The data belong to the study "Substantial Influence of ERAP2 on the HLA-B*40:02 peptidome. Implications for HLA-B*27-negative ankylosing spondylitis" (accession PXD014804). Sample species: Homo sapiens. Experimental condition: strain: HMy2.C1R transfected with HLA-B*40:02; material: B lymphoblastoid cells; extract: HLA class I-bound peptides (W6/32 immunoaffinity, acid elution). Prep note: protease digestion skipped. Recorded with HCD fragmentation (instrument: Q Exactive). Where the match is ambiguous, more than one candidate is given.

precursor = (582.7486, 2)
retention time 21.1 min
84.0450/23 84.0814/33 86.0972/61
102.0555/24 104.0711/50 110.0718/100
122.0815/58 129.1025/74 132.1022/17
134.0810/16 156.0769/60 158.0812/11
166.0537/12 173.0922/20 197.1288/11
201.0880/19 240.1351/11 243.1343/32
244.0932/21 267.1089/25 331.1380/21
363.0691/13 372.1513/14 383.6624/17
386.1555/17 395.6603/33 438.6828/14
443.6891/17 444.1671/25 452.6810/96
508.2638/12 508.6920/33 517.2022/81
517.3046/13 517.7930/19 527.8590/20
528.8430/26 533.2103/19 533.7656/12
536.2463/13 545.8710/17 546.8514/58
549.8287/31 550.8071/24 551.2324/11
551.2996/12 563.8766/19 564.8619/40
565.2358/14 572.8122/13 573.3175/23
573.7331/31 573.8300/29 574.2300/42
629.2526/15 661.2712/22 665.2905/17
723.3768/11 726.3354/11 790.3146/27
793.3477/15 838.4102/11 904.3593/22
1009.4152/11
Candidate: HEHEQENEL
Estimated confidence: confident
Alternative assignments: none close
PTMs: none
Precursor mass error: -1.4 ppm
Intensity explained: 42%
Source protein: Serine/threonine-protein kinase TAO3 (TAOK3, Q9H2K8)
Residues: 449-457
Precursor neutral mass: 1163.483 Da
Annotated peaks: y1 132.1022 | b2 267.1089 | b4 533.2103 | b5 661.2712 | b5 2+ 331.1380 | b6 790.3146 | b6 2+ 395.6603 | b7 904.3593 | b7 2+ 452.6810 | b8 2+ 517.2022 | y2-H2O 243.1343 | y8-H2O 1009.4152 | b3-H2O 386.1555 | b7-NH3 2+ 444.1671 | b8-NH3 2+ 508.6920 | int EN 244.0932 | int QEN 372.1513 | E-H2O immonium 84.0450 | L/I immonium 86.0972 | E immonium 102.0555 | H immonium 110.0718